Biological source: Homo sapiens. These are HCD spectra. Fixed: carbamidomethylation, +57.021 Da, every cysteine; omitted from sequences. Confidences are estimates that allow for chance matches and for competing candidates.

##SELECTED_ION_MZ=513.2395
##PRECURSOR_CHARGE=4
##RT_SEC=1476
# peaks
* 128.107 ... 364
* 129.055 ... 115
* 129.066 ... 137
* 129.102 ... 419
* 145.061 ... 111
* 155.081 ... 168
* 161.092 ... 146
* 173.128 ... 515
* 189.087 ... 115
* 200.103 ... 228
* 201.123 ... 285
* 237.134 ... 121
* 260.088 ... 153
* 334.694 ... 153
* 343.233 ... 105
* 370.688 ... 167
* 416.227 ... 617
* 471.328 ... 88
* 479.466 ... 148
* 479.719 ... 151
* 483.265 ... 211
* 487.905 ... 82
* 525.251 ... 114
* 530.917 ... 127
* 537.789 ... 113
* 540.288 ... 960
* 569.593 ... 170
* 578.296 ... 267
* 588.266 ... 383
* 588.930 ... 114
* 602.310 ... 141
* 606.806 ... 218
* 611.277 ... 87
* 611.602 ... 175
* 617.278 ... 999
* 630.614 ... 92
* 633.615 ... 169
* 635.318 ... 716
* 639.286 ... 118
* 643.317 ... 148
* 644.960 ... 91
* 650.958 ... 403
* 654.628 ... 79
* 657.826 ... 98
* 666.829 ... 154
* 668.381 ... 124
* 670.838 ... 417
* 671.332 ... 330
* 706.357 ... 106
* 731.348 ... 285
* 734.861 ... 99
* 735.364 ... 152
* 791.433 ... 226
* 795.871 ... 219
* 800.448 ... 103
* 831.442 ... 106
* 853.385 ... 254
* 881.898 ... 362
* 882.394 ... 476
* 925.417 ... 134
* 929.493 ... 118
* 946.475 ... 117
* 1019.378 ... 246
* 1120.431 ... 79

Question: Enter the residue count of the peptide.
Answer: Peptide length = 18 residues.

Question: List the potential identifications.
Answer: VTSGDEEEEKDYKGPNPR
Probability: 99%

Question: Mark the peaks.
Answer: internal SG at 145.061, internal GP at 155.081, internal TS-CO at 161.092, a2 at 173.128, internal TS at 189.087, b2 at 201.123, internal SGD at 260.088, y6^2+ at 334.694, y7^2+ at 416.227, y4 at 483.265, y12^3+ at 487.905, y13^3+ at 530.917, y9^2+ at 537.789, y5 at 540.288, y15^3+ at 588.266, y10^2+ at 602.310, y16^3+ at 617.278, y17^3+ at 650.958, y11-H2O^2+ at 657.826, y11^2+ at 666.829, y6 at 668.381, y12^2+ at 731.348, y13^2+ at 795.871, y7 at 831.442, y14^2+ at 853.385, y15^2+ at 881.898, y15^2+ isotope at 882.394, y16^2+ at 925.417, y8 at 946.475

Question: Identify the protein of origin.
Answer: Endoplasmic reticulum lectin 1 (ERLEC1, Q96DZ1), residues 84 to 101.

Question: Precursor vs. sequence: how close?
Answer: Taking 513.2394 as the calculated m/z, the error equals +0.1 ppm.

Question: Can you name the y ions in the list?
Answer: y4, y5, y6, y7, y8, y9, y10, y11, y12, y13, y14, y15, y16 and y17.